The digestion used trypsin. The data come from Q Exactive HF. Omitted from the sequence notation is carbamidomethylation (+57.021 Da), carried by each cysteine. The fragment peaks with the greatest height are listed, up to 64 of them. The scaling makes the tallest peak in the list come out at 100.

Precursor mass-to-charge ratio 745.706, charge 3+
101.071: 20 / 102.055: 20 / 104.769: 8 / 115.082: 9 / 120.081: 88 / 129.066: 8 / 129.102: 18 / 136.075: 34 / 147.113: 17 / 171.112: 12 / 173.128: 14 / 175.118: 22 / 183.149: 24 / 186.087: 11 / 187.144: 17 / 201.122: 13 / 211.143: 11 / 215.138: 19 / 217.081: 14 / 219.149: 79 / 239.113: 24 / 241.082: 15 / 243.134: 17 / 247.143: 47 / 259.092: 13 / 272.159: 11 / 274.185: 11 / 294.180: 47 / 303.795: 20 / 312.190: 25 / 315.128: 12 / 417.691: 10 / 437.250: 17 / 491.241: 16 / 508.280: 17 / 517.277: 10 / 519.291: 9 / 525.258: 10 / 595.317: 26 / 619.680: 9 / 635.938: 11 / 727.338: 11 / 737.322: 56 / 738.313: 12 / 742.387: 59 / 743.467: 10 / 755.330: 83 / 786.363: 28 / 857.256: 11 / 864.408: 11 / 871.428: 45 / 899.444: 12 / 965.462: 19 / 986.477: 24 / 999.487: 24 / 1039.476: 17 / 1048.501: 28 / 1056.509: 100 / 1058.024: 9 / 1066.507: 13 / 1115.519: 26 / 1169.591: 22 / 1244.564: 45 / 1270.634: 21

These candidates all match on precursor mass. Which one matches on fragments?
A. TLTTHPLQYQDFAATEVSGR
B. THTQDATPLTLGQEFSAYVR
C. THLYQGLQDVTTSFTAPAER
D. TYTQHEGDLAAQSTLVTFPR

Option: B; peptide: THTQDATPLTLGQEFSAYVR. Tally of matched b and y ions: 2 for A, 16 for B, 3 for C and 1 for D.

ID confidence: secure
What each peak is: 101.071 (immonium Q); 102.055 (immonium E); 120.081 (immonium F); 136.075 (immonium Y); 171.112 (int LG); 175.118 (y1); 183.149 (int PL-CO); 186.087 (int GQ); 187.144 (int LT-CO); 211.143 (int PL); 215.138 (int LT); 239.113 (b2); 272.159 (int TLG); 274.185 (y2); 294.180 (int TPL-H2O); 312.190 (int TPL); 315.128 (int QDA); 417.691 (b8-H2O++); 437.250 (y3); 491.241 (y8-H2O++); 508.280 (y4); 595.317 (y5); 727.338 (a7); 737.322 (b7-H2O); 742.387 (y6); 755.330 (b7); 864.408 (b16++); 871.428 (y7); 965.462 (b9); 999.487 (y8); 1039.476 (y9-NH3); 1048.501 (b10-H2O); 1056.509 (y9); 1066.507 (b10); 1169.591 (y10); 1270.634 (y11)